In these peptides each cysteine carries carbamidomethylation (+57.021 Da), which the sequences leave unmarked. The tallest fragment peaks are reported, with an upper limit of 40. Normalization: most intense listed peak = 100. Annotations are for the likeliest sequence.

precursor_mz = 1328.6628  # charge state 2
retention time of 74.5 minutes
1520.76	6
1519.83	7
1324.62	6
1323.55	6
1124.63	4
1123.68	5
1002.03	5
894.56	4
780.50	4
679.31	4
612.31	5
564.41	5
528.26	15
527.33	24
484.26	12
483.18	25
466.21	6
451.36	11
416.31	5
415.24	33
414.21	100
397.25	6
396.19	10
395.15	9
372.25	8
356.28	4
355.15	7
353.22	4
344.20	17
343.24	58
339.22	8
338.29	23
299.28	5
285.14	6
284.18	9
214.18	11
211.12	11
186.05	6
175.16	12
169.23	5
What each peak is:
| m/z | ion |
|---|---|
| 175.16 | y1 +R |
| 338.29 | y2 +Y |
| 451.36 | y3 +I |
| 564.41 | y4 +L |
| 780.50 | y6 +SE |
| 894.56 | y7 +N |
| 1123.68 | y9 +TQ |
| 343.24 | b3 +(ac)-SVN |
| 414.21 | b4 +A |
| 527.33 | b5 +I |
| 211.12 | b2-H2O |
| 396.19 | b4-H2O |
| 415.24 | b4+i |
Peptide: (ac)-SVNAIEPADAQPVAQTQNSELIYR
Probability correct: 0.90
Mods: acetylation on the N-terminus | Calculated monoisotopic mass: 2655.3140 Da | Error: -1.1 ppm | Share of listed intensity explained: 59% | Backbone bonds with an ion: 10 of 23 | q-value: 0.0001 | Neutral mass: 2655.311 Da

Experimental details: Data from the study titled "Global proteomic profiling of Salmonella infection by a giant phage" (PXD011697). Source organism: Salmonella phage SPN3US. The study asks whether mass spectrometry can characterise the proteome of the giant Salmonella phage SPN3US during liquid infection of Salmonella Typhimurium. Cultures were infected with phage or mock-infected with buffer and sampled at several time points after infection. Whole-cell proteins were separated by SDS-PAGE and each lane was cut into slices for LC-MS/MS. Experimental condition: material: cells; medium: M9CA medium with glucose. The peptides come from proteins digested with trypsin. Instrument | Orbitrap Fusion Lumos. Low-resolution MS/MS; allow 0.5 m/z on fragment masses.